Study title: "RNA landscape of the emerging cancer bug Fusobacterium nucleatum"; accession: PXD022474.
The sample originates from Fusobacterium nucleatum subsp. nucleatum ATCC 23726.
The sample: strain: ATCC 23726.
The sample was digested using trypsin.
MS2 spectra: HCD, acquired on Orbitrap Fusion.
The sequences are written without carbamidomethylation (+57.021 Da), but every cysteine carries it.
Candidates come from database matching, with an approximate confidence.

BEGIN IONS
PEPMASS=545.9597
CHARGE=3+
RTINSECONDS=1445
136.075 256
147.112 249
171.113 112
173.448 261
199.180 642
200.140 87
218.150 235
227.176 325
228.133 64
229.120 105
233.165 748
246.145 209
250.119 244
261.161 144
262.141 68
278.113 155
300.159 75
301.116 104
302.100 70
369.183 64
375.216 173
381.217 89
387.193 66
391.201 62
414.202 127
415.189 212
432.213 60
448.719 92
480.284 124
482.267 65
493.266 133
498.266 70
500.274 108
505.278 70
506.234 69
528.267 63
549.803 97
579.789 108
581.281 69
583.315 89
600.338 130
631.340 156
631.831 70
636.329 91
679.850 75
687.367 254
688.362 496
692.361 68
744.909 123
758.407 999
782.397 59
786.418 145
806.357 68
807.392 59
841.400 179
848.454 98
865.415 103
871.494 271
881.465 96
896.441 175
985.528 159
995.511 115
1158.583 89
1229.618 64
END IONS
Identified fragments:
ion	m/z
y1+ +K	147.112
y2+ +A	218.150
y3+ +Y	381.217
y4+ +V	480.284
y6+ +PD	692.361
y7+ +R	848.454
y8+ +H	985.528
y8++	493.266
y9++ +I	549.803
y10++ +Y	631.340
y11++ +N	688.362
y12++ +I	744.909
b2+ +FI	261.161
y2-H2O+	200.140
y11-NH3++	679.850
a2+	233.165
int INY	391.201
Y immonium	136.075
ID: FINYIHRPDVYAK (99%)
Mods: none; Formula: C78H114N20O19; Calculated mass: 1634.8569 Da; Backbone bonds with an ion: 11 of 12; Source protein: ABC transporter, solute-binding protein (potD, D5RAM6); Protein positions: 274-286